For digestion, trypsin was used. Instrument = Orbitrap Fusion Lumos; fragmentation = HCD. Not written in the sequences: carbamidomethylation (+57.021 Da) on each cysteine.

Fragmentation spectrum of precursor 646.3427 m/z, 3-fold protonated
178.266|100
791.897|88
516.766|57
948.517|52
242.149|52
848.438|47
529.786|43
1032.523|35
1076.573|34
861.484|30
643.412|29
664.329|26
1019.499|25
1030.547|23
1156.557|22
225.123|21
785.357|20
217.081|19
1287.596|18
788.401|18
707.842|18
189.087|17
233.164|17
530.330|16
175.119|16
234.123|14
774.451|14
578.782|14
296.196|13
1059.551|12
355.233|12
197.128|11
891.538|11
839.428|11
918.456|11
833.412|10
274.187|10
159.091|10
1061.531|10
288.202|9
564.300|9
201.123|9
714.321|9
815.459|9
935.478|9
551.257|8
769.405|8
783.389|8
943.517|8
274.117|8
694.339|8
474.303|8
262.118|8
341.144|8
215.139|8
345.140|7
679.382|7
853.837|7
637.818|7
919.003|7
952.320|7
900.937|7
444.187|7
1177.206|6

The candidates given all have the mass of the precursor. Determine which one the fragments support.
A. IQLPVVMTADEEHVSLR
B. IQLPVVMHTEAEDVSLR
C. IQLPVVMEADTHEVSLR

B. A count of matched b and y ions gives 10 for A, 12 for B and 10 for C.

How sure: very high
Peak assignments:
mz,ion
175.12,y1
225.12,b2-NH3
242.15,b2
288.20,y2
296.20,PVV internal
355.23,b3
474.30,y4
578.78,y10(2+)
783.39,y14-NH3(2+)
791.90,y14(2+)
839.43,y15-H2O(2+)
848.44,y15(2+)
918.46,y8
1019.50,y9
1156.56,y10
1287.60,y11